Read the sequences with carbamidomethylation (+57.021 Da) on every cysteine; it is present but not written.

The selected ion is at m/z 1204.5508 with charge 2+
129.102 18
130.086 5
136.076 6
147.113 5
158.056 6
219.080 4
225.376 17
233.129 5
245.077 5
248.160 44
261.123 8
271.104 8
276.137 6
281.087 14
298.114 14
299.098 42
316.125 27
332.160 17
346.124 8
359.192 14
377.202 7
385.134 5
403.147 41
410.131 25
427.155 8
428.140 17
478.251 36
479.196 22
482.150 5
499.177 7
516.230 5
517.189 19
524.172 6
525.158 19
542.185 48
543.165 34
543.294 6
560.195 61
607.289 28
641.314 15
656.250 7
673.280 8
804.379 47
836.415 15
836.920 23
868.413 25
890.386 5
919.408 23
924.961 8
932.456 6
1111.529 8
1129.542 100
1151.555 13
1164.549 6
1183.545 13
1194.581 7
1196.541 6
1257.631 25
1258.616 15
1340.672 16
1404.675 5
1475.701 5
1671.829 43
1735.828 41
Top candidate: [Carbamyl]-NGTEDLPYAM[Oxidation]KPIDYYTETK
ID confidence: 80%
Marked peaks:
ion	m/z
y9	1129.54
b5	560.20
b5-H2O	542.19
y6	804.38
y2	248.16
y14-CH4SO	1671.83
b3-NH3	299.10
GTED internal	403.15
y14	1735.83
y4	478.25
b5-NH3	543.17
PYAM[Oxidation]K internal	607.29
b3	316.13
y14²⁺	868.41
y10	1257.63
y7	919.41
y14-CH4SO²⁺ M+1	836.92
PYAM[Oxidation] internal	479.20
y1-H2O	129.10
PYA internal	332.16
b4-NH3	428.14
y11-CH4SO	1340.67
y14-CH4SO²⁺	836.42
y5	641.31
y3-H2O	359.19
b3-H2O	298.11
TED internal	346.12
y15²⁺	924.96
PY internal	261.12
b4-H2O	427.16
b6	673.28
y9-H2O	1111.53
y3	377.20
b6-NH3	656.25
imm(Y)	136.08
b1	158.06
M[Oxidation]K internal	276.14
y11	1404.68
y1	147.11
y12	1475.70
ED internal	245.08
PY-CO internal	233.13
y1-NH3	130.09
AM[Oxidation] internal	219.08

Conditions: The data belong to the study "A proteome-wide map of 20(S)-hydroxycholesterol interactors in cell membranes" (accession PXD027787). The biological material was derived from Mus musculus. Enzyme: trypsin. The spectra were recorded with HCD fragmentation.